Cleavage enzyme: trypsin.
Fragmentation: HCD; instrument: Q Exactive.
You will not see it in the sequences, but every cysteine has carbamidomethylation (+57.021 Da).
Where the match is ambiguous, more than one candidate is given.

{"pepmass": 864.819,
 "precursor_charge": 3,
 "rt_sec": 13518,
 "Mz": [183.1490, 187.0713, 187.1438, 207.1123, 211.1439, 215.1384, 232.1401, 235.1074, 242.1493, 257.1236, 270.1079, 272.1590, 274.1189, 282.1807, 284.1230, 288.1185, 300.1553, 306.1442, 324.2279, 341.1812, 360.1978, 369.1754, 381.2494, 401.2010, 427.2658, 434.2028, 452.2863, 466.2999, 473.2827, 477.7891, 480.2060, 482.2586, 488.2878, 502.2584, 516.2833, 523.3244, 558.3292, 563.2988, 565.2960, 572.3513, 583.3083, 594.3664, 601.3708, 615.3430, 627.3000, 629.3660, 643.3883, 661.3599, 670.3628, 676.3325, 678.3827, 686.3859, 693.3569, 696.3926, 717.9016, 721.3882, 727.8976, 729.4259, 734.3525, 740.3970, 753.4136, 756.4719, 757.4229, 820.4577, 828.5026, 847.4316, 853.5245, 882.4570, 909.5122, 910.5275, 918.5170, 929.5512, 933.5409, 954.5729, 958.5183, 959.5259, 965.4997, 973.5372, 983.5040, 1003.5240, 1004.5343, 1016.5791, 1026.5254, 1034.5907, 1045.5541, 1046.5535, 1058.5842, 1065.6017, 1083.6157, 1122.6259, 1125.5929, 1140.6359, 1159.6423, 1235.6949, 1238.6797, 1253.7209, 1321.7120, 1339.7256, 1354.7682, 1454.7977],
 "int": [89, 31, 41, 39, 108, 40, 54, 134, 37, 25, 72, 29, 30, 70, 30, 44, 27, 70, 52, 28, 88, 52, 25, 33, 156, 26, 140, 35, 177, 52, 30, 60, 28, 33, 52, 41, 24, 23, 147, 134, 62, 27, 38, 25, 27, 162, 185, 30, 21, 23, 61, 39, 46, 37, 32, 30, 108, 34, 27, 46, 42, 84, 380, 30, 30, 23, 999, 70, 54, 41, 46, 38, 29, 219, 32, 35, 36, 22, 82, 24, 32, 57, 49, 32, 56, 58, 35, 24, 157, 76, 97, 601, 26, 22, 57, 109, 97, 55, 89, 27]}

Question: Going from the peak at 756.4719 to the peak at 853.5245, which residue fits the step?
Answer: The interval measures 97.0526 and matches proline (P), residue mass 97.0528.

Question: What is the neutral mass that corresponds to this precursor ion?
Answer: From (m/z − 1.00728) × 3 we get 2591.435 Da.

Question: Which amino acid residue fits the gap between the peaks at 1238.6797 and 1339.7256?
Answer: The observed gap, 101.0459, agrees with the residue mass of threonine (T), 101.0477.

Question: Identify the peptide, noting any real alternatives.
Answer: {"YAAPLLQPGDVLTIGETPLAVIQGR": "99%"}

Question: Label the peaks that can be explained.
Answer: 853.52 = y8, 1140.64 = y11, 757.42 = b7, 954.57 = y9, 643.39 = y6, 473.28 = y4, 629.37 = b6, 1083.62 = y10, 427.27 = y8 2+, 452.29 = PLLQ internal, 572.35 = y5, 235.11 = b2, 1253.72 = y12, 211.14 = PL internal, 1125.59 = b11, 1321.71 = b13-H2O, 183.15 = PL-CO internal, 1354.77 = y13, 360.20 = y3, 756.47 = y7, 1122.63 = y11-H2O, 270.11 = PGD internal, 306.14 = b3, 282.18 = APL internal, 583.31 = PGDVLT internal, 482.26 = PGDVL internal, 1238.68 = b12, 1339.73 = b13, 909.51 = y18-H2O 2+, 232.14 = y2, 516.28 = b5, 369.18 = PGDV internal, 324.23 = PLL internal, 477.79 = y9 2+, 1026.53 = b10, 918.52 = y18 2+, 740.40 = b7-NH3, 288.12 = GET internal, 187.14 = LT-CO internal, 215.14 = LT internal, 207.11 = a2, 601.37 = a6, 242.15 = LQ internal, 729.43 = a7, 401.20 = TIGE internal, 187.07 = GE internal, 272.16 = TIG internal, 488.29 = a5, 300.16 = IGE internal, 381.25 = PLAV internal, 1065.60 = y10-H2O, 973.54 = y19-H2O 2+

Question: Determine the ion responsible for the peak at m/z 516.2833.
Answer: m/z 516.2833 is b5: the first 5 residues (YAAPL), charge 1+.

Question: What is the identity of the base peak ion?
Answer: The ion at m/z 853.5245 is y8, corresponding to the last 8 residues (PLAVIQGR), charge 1+.

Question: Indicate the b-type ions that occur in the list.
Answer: b2, b3, b5, b6, b7, b10, b11, b12 and b13.